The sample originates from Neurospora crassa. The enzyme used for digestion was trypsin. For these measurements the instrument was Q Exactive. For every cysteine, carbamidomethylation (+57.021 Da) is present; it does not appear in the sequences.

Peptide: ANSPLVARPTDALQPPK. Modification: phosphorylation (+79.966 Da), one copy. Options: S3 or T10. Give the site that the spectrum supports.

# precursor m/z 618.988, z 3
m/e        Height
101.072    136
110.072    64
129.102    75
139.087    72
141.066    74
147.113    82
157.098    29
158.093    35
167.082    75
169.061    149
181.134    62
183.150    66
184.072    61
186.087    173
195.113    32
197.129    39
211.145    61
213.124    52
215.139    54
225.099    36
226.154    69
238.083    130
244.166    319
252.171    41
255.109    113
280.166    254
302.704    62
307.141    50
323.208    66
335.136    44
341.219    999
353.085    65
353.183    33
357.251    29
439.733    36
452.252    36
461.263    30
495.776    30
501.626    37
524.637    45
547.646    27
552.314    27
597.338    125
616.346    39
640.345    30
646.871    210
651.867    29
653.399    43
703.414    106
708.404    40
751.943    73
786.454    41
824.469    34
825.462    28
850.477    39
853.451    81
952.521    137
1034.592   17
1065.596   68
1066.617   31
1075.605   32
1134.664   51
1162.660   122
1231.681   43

Assigned site S3: ANS[Phospho]PLVARPTDALQPPK. With the modification on S3 there is a fit to y11^2 at 597.338, y12^2 at 646.871 and y13^2 at 703.414; with it on T10 there is not.

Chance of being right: 0.99
Peak labels:
341.22  y3
244.17  y2
646.87  y12^2
186.09  b2
169.06  b2-NH3
101.07  Q immonium
597.34  y11^2
255.11  b3-H3PO4
703.41  y13^2
147.11  y1
129.10  y1-H2O
751.94  y14^2
226.15  y2-H2O
323.21  y3-H2O
183.15  PL-CO internal
353.09  b3
211.15  PL internal
653.40  y6
786.45  y15-H3PO4^2
501.63  y14^3
452.25  y4-NH3
158.09  a2
195.11  PP internal